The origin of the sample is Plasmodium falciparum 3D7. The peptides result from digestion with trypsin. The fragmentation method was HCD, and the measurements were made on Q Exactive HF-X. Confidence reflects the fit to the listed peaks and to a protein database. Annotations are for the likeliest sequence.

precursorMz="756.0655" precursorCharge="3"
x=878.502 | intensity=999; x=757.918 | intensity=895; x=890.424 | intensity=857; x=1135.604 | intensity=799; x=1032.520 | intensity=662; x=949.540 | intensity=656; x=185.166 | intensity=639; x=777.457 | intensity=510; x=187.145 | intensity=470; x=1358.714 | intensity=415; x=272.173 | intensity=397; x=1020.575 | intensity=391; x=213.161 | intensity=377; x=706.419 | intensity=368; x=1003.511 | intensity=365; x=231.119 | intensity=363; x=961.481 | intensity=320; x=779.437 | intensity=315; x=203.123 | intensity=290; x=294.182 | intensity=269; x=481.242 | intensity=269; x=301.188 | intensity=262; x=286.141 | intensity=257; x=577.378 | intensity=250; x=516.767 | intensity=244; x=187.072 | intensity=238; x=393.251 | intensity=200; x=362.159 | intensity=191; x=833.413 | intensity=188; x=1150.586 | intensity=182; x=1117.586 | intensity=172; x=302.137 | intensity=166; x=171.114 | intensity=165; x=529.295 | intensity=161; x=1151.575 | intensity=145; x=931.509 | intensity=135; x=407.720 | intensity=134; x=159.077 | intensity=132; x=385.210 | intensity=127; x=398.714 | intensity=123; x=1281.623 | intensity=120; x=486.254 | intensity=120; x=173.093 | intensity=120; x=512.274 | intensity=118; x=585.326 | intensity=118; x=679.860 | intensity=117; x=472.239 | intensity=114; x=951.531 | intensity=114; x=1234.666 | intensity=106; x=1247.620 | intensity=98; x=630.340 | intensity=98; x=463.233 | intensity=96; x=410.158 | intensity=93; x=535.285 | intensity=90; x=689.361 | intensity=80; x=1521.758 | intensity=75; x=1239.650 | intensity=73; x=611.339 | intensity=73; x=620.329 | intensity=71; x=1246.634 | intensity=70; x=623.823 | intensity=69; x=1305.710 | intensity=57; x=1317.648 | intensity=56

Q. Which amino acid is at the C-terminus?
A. K = lysine.

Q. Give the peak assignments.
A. 159.08 (internal-GE-28), 171.11 (internal-AV), 173.09 (internal-AT), 187.07 (internal-GE), 187.15 (a2), 286.14 (internal-AVD), 294.18 (y2), 302.14 (internal-TEA), 385.21 (internal-AEK(prop)), 393.25 (y3), 407.72 (b8-18^2), 472.24 (b9-18^2), 481.24 (b9^2), 486.25 (internal-TAEK(prop)), 512.27 (b5-17), 516.77 (b10^2), 529.30 (b5), 577.38 (y4), 623.82 (b12^2), 630.34 (b6), 706.42 (y5), 777.46 (y6), 878.50 (y7), 931.51 (y8-18), 949.54 (y8), 961.48 (b9), 1020.58 (y9), 1032.52 (b10), 1117.59 (y10-18), 1135.60 (y10), 1234.67 (y11), 1246.63 (b12), 1305.71 (y12), 1317.65 (b13)

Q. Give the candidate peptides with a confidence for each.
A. TLKGETTTEAVDAATAEK(prop)VFK 90%

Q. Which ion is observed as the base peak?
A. Identity of m/z 878.502: y7 - the last 7 residues (TAEKVFK), charge 1+.

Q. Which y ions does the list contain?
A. y2, y3, y4, y5, y6, y7, y8, y9, y10, y11 and y12.

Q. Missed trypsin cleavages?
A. The chain stayed uncut after K3, which makes 1.

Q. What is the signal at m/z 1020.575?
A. Ion y9 is the peak at m/z 1020.575: the last 9 residues (AATAEKVFK), charge 1+.